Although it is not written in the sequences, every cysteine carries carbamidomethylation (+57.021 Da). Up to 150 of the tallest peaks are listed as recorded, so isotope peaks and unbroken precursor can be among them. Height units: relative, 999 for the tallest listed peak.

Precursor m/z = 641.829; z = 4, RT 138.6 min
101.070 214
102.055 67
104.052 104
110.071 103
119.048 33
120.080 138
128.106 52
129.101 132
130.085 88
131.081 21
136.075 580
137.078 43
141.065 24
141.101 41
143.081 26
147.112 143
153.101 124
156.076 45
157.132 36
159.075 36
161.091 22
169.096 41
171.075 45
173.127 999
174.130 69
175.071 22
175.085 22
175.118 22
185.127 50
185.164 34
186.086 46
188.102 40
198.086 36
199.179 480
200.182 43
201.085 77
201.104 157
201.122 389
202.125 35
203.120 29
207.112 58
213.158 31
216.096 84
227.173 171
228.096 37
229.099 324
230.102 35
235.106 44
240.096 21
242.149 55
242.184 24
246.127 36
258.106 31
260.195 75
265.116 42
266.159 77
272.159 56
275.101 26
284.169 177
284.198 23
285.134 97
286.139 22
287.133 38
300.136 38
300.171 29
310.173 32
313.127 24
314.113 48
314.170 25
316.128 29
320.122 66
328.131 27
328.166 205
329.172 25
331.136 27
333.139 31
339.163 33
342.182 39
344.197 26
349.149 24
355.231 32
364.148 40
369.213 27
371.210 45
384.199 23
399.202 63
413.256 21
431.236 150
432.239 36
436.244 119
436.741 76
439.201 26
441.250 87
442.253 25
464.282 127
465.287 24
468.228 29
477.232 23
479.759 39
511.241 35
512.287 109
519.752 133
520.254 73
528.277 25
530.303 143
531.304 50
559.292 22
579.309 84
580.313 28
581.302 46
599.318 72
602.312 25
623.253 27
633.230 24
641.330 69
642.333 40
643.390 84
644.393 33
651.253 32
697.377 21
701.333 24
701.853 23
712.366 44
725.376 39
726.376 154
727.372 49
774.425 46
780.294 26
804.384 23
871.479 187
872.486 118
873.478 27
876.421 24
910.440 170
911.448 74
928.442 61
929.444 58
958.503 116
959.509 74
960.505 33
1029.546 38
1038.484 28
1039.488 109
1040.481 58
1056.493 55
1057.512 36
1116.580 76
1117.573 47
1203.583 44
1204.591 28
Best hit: SIAPMVLAEYANTSSASPMIVFHK
Confidence: high, 99%
PTMs: none; Theoretical neutral mass: 2563.2815 Da; Share of listed intensity explained: 63%; Bonds covered: 14 of 23; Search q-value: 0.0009; Residues the ladder does not order: S1-I2, M5-V6, L7-T13, M19-I20
What each peak is: 102.06 [E immonium] | 104.05 [M immonium] | 110.07 [H immonium] | 120.08 [F immonium] | 129.10 [y1-H2O] | 130.09 [y1-NH3] | 131.08 [internal SA-CO] | 136.08 [Y immonium] | 137.08 [Y immonium isotope] | 141.07 [internal SA-H2O] | 141.10 [internal AP-CO] | 147.11 [y1] | 157.13 [internal IA-CO] | 159.08 [internal SA] | 169.10 [internal AP] | 173.13 [a2] | 174.13 [a2 isotope] | 175.07 [internal SS] | 185.13 [internal IA] | 185.16 [internal VL-CO] | 186.09 [internal AN] | 188.10 [internal NT-CO] | 198.09 [internal NT-H2O] | 201.09 [internal AE] | 201.10 [internal PM-CO] | 201.12 [b2] | 202.13 [b2 isotope] | 207.11 [internal YA-CO] | 213.16 [internal VL] | 216.10 [internal NT] | 229.10 [internal PM] | 230.10 [internal PM isotope] | 235.11 [internal YA] | 266.16 [y2-H2O] | 272.16 [b3] | 284.17 [y2] | 285.13 [internal FH] | 286.14 [internal FH isotope] | 287.13 [internal ANT] | 300.14 [internal APM] | 314.17 [internal LAE] | 316.13 [internal SPM] | 328.17 [internal PMV] | 329.17 [internal PMV isotope] | 333.14 [internal SSAS] | 342.18 [internal PMI] | 344.20 [internal MVL] | 349.15 [internal YAN] | 364.15 [internal AEY] | 369.21 [b4] | 384.20 [internal VFH] | 399.20 [internal APMV] | 431.24 [y3] | 432.24 [y3 isotope] | 436.24 [y7++] | 441.25 [internal PMVL] | 442.25 [internal PMVL isotope] | 477.23 [internal LAEY] | 479.76 [y8++] | 512.29 [internal PMVLA] | 530.30 [y4] | 531.30 [y4 isotope] | 581.30 [b6-H2O] | 599.32 [b6] | 602.31 [y11++] | 641.33 [internal PMVLAE] | 642.33 [internal PMVLAE isotope] | 701.33 [y13-NH3++] | 725.38 [internal PMIVFH] | 774.43 [y6] | 871.48 [y7] | 872.49 [y7 isotope] | 958.50 [y8] | 959.51 [y8 isotope] | 960.51 [y8 2nd isotope] | 1029.55 [y9] | 1116.58 [y10]

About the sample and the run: The proteins were cleaved with trypsin. The fragmentation method was HCD, and the measurements were made on Q Exactive.